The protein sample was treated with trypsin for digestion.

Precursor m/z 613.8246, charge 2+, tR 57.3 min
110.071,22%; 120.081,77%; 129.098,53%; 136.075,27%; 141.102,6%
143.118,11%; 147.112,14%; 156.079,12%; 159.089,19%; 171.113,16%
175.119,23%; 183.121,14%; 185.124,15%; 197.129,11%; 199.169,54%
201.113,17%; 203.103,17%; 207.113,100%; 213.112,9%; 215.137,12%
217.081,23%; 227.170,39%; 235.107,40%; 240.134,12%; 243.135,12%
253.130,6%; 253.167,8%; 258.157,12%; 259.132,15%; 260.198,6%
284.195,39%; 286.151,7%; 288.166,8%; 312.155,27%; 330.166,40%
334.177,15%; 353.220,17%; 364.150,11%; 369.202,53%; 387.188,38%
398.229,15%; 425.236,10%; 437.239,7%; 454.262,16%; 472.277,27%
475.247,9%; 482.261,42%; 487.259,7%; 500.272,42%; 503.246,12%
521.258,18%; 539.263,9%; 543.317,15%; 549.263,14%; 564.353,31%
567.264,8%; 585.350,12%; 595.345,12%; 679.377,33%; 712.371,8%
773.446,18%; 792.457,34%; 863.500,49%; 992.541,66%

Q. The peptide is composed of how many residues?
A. It has 10 residues.

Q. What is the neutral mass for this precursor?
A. It comes to 1225.635 Da, via (m/z − 1.00728) × 2.

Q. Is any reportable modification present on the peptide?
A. No, none to report.

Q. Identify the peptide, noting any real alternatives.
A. {"SFEAIDYLIR": 0.99}

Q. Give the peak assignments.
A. 207.113 is a2, 120.081 is imm(F), 992.541 is y8, 863.500 is y7, 235.107 is b2, 792.457 is y6, 679.377 is y5, 564.353 is y4, 136.075 is imm(Y), 175.119 is y1, 364.150 is b3

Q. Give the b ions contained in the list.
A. b2 and b3.